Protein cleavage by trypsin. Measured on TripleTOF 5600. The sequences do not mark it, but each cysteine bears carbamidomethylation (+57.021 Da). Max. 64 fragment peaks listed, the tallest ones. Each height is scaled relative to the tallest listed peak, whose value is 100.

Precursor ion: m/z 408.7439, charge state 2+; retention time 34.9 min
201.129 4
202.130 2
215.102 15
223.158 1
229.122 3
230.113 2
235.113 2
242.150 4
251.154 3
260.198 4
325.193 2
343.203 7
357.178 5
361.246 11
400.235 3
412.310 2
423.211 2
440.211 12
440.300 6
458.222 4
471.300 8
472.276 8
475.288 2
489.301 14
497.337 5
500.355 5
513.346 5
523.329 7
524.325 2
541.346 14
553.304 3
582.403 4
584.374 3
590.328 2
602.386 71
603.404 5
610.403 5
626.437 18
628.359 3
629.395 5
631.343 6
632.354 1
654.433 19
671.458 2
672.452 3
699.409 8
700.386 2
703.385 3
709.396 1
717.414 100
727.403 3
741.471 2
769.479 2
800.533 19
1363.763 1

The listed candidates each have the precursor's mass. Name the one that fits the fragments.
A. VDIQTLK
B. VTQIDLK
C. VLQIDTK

A.

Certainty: 0.99
Fragment ions:
215.102: b2
230.113: int. QT
242.150: int. IQ
260.198: y2
357.178: int. DIQ
361.246: y3
400.235: precursor-NH3²⁺
458.222: int. DIQT
471.300: y4-H2O
472.276: y4-NH3
489.301: y4
584.374: y5-H2O
602.386: y5
699.409: y6-H2O
700.386: y6-NH3
717.414: y6